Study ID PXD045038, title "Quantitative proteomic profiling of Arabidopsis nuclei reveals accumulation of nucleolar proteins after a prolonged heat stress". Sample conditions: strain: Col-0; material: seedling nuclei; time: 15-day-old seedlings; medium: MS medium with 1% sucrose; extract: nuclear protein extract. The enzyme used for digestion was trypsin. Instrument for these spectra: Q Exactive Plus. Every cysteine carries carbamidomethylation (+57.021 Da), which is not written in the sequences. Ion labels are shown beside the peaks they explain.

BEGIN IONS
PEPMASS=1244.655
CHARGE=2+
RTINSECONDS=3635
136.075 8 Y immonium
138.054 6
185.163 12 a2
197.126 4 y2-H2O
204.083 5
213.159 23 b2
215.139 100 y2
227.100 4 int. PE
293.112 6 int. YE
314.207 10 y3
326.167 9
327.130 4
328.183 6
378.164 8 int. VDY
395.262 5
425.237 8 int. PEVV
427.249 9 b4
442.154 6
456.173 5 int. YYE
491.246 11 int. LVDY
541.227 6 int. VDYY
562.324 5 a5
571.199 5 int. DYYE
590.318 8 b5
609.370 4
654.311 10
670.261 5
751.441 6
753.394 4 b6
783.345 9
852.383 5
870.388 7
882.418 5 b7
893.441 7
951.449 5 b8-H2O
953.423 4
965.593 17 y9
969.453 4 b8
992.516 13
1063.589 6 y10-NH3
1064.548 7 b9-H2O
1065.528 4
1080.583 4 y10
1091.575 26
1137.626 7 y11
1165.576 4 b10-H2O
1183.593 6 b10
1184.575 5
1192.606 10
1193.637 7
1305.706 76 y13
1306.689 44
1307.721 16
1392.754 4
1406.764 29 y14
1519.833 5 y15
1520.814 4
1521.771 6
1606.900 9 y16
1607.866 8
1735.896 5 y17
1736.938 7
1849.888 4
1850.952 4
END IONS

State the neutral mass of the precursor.
It comes to 2487.295 Da, via (m/z − 1.00728) × 2.

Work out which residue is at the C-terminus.
V = valine.

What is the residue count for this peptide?
A total of 23 residues.

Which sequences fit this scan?
VLVDYYESLTPAGN(+0.98)GRLPEVVPV, high, 95%